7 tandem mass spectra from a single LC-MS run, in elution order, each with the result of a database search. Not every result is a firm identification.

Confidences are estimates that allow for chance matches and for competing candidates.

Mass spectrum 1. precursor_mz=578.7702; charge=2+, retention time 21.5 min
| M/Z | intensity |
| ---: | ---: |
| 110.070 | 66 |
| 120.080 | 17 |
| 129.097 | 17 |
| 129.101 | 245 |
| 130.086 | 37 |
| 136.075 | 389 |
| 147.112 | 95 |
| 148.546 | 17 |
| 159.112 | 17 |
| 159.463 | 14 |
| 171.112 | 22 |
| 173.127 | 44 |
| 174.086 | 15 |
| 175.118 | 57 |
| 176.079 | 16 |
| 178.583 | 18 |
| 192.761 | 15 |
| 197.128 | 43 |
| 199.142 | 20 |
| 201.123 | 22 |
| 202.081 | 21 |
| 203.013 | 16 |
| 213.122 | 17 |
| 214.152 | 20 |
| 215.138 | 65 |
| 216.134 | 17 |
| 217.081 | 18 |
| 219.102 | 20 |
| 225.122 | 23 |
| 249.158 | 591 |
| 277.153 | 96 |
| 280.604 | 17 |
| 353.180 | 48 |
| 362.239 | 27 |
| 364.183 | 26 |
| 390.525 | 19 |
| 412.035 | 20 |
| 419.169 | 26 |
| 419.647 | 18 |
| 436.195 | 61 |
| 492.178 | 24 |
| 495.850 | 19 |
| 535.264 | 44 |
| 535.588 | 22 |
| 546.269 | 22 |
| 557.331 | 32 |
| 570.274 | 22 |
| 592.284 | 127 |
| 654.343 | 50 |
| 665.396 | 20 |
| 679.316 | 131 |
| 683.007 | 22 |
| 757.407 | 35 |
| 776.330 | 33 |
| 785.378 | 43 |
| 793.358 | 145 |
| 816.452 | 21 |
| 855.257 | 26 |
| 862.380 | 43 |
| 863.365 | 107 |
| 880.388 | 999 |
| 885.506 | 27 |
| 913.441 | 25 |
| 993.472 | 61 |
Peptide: YISNSGVC[Propionamide]SR (prob. 0.75); other (prob. 0.25)
Annotated peaks:
m/z 136.075: Imm-Y
m/z 173.127: IS-CO internal
m/z 174.086: SN-CO internal
m/z 175.118: y1
m/z 201.123: IS internal
m/z 202.081: SN internal
m/z 249.158: a2
m/z 277.153: b2
m/z 364.183: b3
m/z 419.169: y3-NH3
m/z 436.195: y3
m/z 535.264: y4
m/z 592.284: y5
m/z 679.316: y6
m/z 776.330: y7-NH3
m/z 793.358: y7
m/z 862.380: y8-H2O
m/z 863.365: y8-NH3
m/z 880.388: y8
m/z 993.472: y9

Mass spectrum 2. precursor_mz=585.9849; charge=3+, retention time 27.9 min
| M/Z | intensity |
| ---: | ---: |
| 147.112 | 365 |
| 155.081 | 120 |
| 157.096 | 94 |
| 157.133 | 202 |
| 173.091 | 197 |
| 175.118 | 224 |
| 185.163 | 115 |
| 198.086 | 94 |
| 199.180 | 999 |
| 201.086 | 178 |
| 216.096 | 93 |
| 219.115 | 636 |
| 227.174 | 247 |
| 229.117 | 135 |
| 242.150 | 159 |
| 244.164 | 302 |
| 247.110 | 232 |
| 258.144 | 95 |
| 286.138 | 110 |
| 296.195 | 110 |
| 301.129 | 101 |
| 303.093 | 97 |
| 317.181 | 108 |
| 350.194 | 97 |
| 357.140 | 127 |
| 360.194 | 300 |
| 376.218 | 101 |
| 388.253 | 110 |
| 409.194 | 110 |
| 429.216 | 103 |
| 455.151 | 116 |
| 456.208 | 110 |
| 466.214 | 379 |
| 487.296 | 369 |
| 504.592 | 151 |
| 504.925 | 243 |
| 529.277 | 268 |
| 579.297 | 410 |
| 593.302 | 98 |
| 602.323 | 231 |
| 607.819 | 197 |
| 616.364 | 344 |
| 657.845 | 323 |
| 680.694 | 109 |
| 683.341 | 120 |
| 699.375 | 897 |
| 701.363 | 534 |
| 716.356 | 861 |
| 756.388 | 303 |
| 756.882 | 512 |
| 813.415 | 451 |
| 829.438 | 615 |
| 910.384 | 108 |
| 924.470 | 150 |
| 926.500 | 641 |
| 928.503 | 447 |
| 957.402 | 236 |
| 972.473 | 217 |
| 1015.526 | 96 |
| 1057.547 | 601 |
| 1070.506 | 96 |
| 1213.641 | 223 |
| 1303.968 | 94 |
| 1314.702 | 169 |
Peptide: IIQSTGVEVIHLGHD[Dehydrated]R (prob. 0.85); other (prob. 0.15)
Bond coverage: 12 of 15
Annotated peaks:
m/z 157.096: GV internal
m/z 175.118: y1
m/z 198.086: QS-H2O internal
m/z 199.180: a2
m/z 216.096: QS internal
m/z 227.174: b2
m/z 229.117: VE internal
m/z 242.150: IQ internal
m/z 258.144: TGV internal
m/z 286.138: GVE internal
m/z 409.194: y3
m/z 466.214: y4
m/z 529.277: y9^2
m/z 579.297: y5
m/z 657.845: y12^2
m/z 701.363: y13^2
m/z 716.356: y6
m/z 756.388: y14-H2O^2
m/z 756.882: y14-NH3^2
m/z 813.415: y15-NH3^2
m/z 829.438: y7
m/z 928.503: y8
m/z 1057.547: y9
m/z 1213.641: y11

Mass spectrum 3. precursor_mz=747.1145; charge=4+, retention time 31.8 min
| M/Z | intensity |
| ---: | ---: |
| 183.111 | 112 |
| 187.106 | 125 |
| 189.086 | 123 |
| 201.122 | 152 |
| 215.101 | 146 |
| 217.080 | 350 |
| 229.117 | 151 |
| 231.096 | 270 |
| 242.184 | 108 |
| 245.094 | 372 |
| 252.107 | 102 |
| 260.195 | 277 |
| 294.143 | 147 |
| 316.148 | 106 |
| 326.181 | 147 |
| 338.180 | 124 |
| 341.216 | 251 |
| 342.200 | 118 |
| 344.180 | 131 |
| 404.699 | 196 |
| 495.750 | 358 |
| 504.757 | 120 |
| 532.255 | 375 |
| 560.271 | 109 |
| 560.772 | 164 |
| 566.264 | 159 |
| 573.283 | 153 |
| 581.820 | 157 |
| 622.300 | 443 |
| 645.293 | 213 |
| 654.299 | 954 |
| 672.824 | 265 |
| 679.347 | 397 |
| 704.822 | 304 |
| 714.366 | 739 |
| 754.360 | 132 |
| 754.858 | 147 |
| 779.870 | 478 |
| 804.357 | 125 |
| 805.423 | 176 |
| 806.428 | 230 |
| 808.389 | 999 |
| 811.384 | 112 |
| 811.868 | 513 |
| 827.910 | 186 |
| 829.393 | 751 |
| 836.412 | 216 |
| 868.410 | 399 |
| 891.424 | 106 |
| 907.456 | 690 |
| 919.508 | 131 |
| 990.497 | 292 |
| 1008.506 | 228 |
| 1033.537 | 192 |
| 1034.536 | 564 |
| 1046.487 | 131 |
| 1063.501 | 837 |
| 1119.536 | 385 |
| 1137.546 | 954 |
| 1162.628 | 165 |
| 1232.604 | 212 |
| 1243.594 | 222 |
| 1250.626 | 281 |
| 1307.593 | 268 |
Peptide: SIHNGGIEVTEIIDVTPM[Oxidation]PHN[Deamidated]GC[Carbamidomethyl]RPPK (prob. 0.95)
Bond coverage: 17 of 26
Annotated peaks:
m/z 183.111: b2-H2O
m/z 187.106: DV-CO internal
m/z 201.122: b2
m/z 215.101: DV internal
m/z 229.117: EV internal
m/z 231.096: TE internal
m/z 245.094: PM[Oxidation] internal
m/z 252.107: HN internal
m/z 316.148: DVT internal
m/z 338.180: b3
m/z 341.216: y3
m/z 342.200: IEV internal
m/z 344.180: TEI internal
m/z 404.699: b8^2
m/z 495.750: b10-H2O^2
m/z 504.757: b10^2
m/z 532.255: y9^2
m/z 560.271: b11-H2O^2
m/z 566.264: b6
m/z 622.300: y11-CH4SO^2
m/z 654.299: y11^2
m/z 672.824: y12-CH4SO^2
m/z 679.347: b7
m/z 704.822: y12^2
m/z 714.366: y6
m/z 754.360: y13^2
m/z 754.858: y13^2 iso1
m/z 779.870: y14-CH4SO^2
m/z 808.389: b8
m/z 811.868: y14^2
m/z 829.393: y7
m/z 836.412: y15-CH4SO^2
m/z 868.410: y15^2
m/z 907.456: b9
m/z 990.497: b10-H2O
m/z 1008.506: b10
m/z 1063.501: y9
m/z 1119.536: b11-H2O
m/z 1137.546: b11
m/z 1243.594: y11-CH4SO
m/z 1250.626: b12
m/z 1307.593: y11

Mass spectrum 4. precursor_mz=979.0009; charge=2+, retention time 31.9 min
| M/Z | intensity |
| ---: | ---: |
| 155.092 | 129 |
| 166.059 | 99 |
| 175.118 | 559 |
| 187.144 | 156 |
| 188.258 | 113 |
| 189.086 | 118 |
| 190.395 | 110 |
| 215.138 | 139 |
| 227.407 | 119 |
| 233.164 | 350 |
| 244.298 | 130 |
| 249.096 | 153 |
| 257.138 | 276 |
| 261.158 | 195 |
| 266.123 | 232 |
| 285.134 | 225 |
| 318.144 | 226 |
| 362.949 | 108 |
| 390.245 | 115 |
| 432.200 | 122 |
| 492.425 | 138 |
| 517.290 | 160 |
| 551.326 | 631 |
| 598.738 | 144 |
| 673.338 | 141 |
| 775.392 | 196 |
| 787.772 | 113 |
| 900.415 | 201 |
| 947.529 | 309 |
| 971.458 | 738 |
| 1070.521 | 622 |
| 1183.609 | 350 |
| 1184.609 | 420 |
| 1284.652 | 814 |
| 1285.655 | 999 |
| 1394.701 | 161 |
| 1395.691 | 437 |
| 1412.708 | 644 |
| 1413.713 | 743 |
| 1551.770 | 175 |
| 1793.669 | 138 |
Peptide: IFFHQTLVAM[Dioxidation]ADTFKR (prob. 0.85); other (prob. 0.15)
Bond coverage: 10 of 15
Annotated peaks:
m/z 175.118: y1
m/z 187.144: TL-CO internal
m/z 215.138: TL internal
m/z 233.164: a2
m/z 257.138: FH-CO internal
m/z 261.158: b2
m/z 266.123: HQ internal
m/z 285.134: FH internal
m/z 432.200: FFH internal
m/z 551.326: y4
m/z 673.338: b5
m/z 775.392: y13^2
m/z 900.415: y7
m/z 971.458: y8
m/z 1070.521: y9
m/z 1183.609: y10
m/z 1184.609: y10 iso1
m/z 1284.652: y11
m/z 1285.655: y11 iso1
m/z 1394.701: y12-H2O
m/z 1395.691: y12-NH3
m/z 1412.708: y12
m/z 1413.713: y12 iso1

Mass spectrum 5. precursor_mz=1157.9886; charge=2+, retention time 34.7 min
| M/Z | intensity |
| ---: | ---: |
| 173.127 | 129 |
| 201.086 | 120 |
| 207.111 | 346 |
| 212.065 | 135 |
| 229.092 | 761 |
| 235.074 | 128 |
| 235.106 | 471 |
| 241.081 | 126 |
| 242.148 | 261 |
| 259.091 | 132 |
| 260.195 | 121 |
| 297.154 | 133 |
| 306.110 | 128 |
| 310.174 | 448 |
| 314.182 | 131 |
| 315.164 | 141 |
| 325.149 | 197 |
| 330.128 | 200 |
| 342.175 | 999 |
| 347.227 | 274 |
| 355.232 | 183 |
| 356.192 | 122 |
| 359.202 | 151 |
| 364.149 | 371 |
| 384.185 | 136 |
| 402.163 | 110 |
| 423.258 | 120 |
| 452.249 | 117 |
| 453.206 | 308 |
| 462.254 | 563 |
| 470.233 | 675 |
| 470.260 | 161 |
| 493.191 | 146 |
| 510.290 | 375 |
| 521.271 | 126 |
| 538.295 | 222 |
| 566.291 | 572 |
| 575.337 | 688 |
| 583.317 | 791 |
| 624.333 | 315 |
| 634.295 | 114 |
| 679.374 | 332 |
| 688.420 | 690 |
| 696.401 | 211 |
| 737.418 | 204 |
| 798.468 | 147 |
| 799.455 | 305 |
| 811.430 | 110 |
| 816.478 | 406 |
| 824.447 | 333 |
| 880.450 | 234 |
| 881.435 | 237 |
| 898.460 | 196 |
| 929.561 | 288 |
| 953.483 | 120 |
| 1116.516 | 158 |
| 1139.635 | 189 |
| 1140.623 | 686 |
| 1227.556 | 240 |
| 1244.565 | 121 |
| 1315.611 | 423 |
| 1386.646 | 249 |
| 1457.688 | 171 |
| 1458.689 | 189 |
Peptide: YAEEMSM[Oxidation]AAAQM[Dioxidation]ESLNSLYK (prob. 0.70); YAEEM[Oxidation]SMAAAQM[Dioxidation]ESLNSLYK (prob. 0.20)
The site of the modification is ambiguous.
Annotated peaks, taking the likeliest candidate:
m/z 207.111: a2
m/z 235.106: b2
m/z 297.154: SLN-H2O internal
m/z 306.110: SM[Oxidation]A internal
m/z 310.174: y2
m/z 315.164: SLN internal
m/z 330.128: AEE internal
m/z 342.175: AAAQ internal
m/z 364.149: b3
m/z 423.258: y3
m/z 493.191: b4
m/z 510.290: y4
m/z 624.333: y5
m/z 737.418: y6
m/z 824.447: y7
m/z 953.483: y8
m/z 1116.516: y9
m/z 1227.556: y10-NH3
m/z 1315.611: y11
m/z 1386.646: y12
m/z 1457.688: y13
m/z 1458.689: y13 iso1

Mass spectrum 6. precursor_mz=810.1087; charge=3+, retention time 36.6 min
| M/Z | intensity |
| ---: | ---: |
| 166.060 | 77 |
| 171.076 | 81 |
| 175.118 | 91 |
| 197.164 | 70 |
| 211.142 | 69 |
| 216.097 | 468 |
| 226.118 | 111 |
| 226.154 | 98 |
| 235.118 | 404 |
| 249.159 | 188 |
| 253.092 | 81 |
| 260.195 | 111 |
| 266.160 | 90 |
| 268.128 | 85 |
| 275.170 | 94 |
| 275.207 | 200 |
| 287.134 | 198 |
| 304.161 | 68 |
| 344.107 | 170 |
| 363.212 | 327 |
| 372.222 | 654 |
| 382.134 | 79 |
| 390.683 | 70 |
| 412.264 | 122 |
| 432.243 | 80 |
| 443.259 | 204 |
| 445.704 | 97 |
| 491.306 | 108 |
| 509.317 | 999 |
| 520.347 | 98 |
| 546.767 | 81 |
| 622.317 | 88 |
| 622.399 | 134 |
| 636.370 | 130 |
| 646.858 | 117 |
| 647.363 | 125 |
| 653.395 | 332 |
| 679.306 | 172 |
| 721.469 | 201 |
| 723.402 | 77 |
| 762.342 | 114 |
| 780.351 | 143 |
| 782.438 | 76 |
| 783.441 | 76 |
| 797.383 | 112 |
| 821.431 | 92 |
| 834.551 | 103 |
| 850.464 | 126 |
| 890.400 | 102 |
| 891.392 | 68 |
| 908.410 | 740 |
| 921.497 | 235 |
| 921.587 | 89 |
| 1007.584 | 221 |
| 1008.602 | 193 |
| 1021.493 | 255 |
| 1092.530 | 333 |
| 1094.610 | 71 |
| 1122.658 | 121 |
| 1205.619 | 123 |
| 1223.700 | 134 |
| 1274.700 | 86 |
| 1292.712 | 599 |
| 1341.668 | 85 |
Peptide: [Delta:H(2)C(2)]-KFDFDTQIALTNSSIVIPHKK (prob. 0.80); other (prob. 0.20)
Annotated peaks:
m/z 211.142: IP internal
m/z 216.097: TN internal
m/z 235.118: PH internal
m/z 266.160: HK internal
m/z 275.207: y2
m/z 363.212: PHK internal
m/z 390.683: b6^2
m/z 412.264: y3
m/z 445.704: b7-H2O^2
m/z 491.306: y4-H2O
m/z 509.317: y4
m/z 546.767: b9^2
m/z 622.399: y5
m/z 679.306: b5
m/z 721.469: y6
m/z 762.342: b6-H2O
m/z 780.351: b6
m/z 834.551: y7
m/z 890.400: b7-H2O
m/z 891.392: b7-NH3
m/z 908.410: b7
m/z 921.587: y8
m/z 1021.493: b8
m/z 1092.530: b9
m/z 1122.658: y10
m/z 1205.619: b10
m/z 1223.700: y11

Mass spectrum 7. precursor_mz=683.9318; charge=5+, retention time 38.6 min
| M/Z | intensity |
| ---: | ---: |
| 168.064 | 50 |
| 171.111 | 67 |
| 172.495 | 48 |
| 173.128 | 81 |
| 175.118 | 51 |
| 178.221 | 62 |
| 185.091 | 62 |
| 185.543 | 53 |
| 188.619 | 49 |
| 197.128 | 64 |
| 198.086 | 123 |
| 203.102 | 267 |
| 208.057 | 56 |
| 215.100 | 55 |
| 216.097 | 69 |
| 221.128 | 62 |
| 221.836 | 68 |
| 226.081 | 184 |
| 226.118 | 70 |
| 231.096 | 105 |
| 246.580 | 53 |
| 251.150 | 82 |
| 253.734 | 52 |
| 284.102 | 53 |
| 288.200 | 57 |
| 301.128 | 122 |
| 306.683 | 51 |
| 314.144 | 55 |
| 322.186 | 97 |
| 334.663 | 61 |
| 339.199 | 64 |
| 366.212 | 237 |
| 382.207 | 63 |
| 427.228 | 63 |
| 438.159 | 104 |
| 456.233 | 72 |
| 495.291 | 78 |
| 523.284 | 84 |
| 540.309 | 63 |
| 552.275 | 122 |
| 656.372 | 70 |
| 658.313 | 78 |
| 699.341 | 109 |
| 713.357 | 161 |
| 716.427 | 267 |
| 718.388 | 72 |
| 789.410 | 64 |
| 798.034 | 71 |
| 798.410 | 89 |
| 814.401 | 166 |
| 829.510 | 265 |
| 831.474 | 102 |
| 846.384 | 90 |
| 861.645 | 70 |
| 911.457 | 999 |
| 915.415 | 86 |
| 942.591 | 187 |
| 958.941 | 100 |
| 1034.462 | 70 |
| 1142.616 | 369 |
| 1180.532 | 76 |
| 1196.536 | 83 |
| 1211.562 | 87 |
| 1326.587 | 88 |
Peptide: TEALHFVGGIFTNLSHDHLDYHPTFAEYR[Dimethyl] (prob. 0.30); other (prob. 0.70)
Annotated peaks:
m/z 203.102: a2
m/z 231.096: b2
m/z 322.186: ALH internal
m/z 366.212: y2
m/z 456.233: y7^2
m/z 552.275: b5
m/z 699.341: b6
m/z 713.357: y5
m/z 798.410: b7
m/z 814.401: y6
m/z 846.384: y13^2
m/z 911.457: y7

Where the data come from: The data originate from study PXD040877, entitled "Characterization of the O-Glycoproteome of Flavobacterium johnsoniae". The analysed material came from Flavobacterium johnsoniae UW101. Sample details: strain: UW101; material: soluble fraction; extract: SDS-PAGE gel bands, trypsin digest. The digesting enzyme was trypsin. The measurements were made on Orbitrap Fusion Lumos.